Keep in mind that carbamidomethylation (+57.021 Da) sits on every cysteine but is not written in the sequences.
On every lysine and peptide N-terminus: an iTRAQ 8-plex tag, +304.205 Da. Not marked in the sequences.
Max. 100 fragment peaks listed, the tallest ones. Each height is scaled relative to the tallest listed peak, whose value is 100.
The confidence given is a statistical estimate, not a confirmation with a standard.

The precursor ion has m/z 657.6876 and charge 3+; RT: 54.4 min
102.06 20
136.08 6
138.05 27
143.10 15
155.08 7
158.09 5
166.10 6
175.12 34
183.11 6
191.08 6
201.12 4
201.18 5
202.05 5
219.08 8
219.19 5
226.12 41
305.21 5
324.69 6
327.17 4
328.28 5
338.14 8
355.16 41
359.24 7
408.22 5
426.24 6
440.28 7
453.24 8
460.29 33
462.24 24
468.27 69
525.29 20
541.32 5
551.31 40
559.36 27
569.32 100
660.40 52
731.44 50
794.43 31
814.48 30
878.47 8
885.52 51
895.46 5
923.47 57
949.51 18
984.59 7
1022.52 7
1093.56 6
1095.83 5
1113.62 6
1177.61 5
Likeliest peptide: YTPQEVAM(+15.99)ATVTALR, high
Calculated mass: 1970.0450 Da
Mass error: -2.0 ppm
Matched intensity: 81%
Backbone bonds with an ion: 12 of 14
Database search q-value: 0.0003
Species: Ctenopharyngodon idella
Observed mass: 1970.041 Da
Residues whose order the peaks leave open: P3-Q4, A13-L14
Identified fragments: 102.06 = imm(E) | 136.08 = imm(Y) | 158.09 = y1-NH3 | 175.12 = y1 | 183.11 = TV-H2O internal | 191.08 = AM(+15.99)-CO internal | 201.12 = TV internal | 219.08 = AM(+15.99) internal | 226.12 = PQ internal | 327.17 = TPQ internal | 355.16 = PQE internal | 359.24 = y3 | 440.28 = a1 | 460.29 = y4 | 468.27 = b1 | 541.32 = a2 | 551.31 = b2-H2O | 559.36 = y5 | 569.32 = b2 | 660.40 = y6 | 731.44 = y7 | 794.43 = b4 | 814.48 = y8-CH4SO | 878.47 = y8 | 885.52 = y9-CH4SO | 923.47 = b5 | 949.51 = y9 | 1093.56 = b7 | 1113.62 = y11-CH4SO | 1177.61 = y11

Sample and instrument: The peptides result from digestion with trypsin. Spectra were acquired on Q Exactive.